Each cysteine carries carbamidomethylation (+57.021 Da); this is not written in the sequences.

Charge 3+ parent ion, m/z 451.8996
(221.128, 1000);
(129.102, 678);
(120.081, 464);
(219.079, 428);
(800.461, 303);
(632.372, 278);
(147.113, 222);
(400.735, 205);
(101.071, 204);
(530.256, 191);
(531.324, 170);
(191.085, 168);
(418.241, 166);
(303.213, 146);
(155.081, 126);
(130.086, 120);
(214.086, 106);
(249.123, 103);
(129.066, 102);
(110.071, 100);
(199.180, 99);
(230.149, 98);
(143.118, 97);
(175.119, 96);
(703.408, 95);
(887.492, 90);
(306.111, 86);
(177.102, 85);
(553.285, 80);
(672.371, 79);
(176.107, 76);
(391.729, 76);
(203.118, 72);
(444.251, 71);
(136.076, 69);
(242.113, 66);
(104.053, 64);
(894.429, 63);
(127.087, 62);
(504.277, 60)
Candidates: {"TFM(+15.99)ASPATIDRK": "99%"}
Elemental formula: C58H96N16O19S
Calculated mass: 1352.6758 Da
Precursor mass error: +0.8 ppm
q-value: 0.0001
Observed mass: 1352.677 Da
What each peak is:
  104.053 M immonium
  120.081 F immonium
  129.102 y1-H2O
  130.086 y1-NH3
  147.113 y1
  191.085 int(M(+15.99)A-CO)
  219.079 int(M(+15.99)A)
  221.128 a2
  249.123 b2
  303.213 y2
  306.111 int(M(+15.99)AS)
  391.729 y7-H2O++
  400.735 y7++
  418.241 y3
  444.251 y8++
  531.324 y4
  553.285 y10++
  632.372 y5
  703.408 y6
  800.461 y7
  887.492 y8

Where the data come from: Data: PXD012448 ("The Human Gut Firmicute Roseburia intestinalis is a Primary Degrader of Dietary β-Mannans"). The sample is from Roseburia intestinalis L1-82. Experimental condition: strain: L1-82; genome: PRJNA30005; medium: YCFA with 0.5% glucose; time: mid-exponential phase. The enzyme used for digestion was trypsin. MS instrument: Q Exactive | fragmentation: HCD.